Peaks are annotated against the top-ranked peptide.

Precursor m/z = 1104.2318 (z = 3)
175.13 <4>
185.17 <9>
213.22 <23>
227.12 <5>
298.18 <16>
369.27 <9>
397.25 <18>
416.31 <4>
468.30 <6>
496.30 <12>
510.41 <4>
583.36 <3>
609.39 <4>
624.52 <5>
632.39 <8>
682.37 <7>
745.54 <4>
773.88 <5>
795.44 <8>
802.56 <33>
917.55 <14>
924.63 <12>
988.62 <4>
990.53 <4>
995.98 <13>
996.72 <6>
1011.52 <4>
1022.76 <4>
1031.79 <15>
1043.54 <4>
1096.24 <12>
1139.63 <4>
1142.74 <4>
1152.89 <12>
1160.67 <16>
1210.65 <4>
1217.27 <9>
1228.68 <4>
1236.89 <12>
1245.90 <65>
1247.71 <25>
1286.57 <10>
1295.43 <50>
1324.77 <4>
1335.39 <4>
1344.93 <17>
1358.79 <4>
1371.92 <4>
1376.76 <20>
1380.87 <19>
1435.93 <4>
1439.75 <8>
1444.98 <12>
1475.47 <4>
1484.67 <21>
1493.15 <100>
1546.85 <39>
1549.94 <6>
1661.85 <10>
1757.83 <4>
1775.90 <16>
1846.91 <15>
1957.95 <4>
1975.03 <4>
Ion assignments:
1493.15 y28^2
1245.90 y23^2
1295.43 y24^2
1546.85 y14
802.56 y7
1247.71 y11
213.22 b2
1484.67 y28-NH3^2 or y28-H2O^2
1376.76 y12
1344.93 y25^2
1775.90 y16
1160.67 y10
298.18 a3
1031.79 y19^2
1846.91 y17
917.55 y8
995.98 y28^3
1152.89 y21^2
1444.98 y27^2
1096.24 y20^2
1236.89 y23-H2O^2
1661.85 y15
185.17 a2
1217.27 y22^2
632.39 y5
1549.94 y29^2
773.88 y14^2
624.52 y11^2
1435.93 y27-H2O^2
1957.95 y18-NH3
1358.79 y12-H2O
1022.76 y19-H2O^2
1975.03 y18
1757.83 y16-H2O
745.54 y6
1142.74 y10-H2O
416.31 y3
175.13 y1
Best hit: VLIPEAVVGELESQANDGLESGWDGLSELKR
Match probability: 0.99
Modified residues: none
Formula: C144H232N38O51
Calculated mass: 3309.6729 Da
Error: +0.2 ppm
Intensity explained: 78%
Backbone bonds with an ion: 24 of 30
Residues the ladder does not order: V1-L2, E5-A6, G18-L19, G22-W23, S27-E28, L29-K30

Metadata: Sample details: run type: fraction series; organism: Candidatus Nanohaloarchaeum antarcticus with Halorubrum lacusprofundi (enrichment co-culture); material: cells (whole cell protein extract); extract: SDS-PAGE gel slice, in-gel trypsin digest; fraction: gel slice 52-95 kDa. Protein digestion was performed with trypsin. MS instrument: Orbitrap Fusion Lumos. Expect fragment mass errors of up to 0.5 m/z.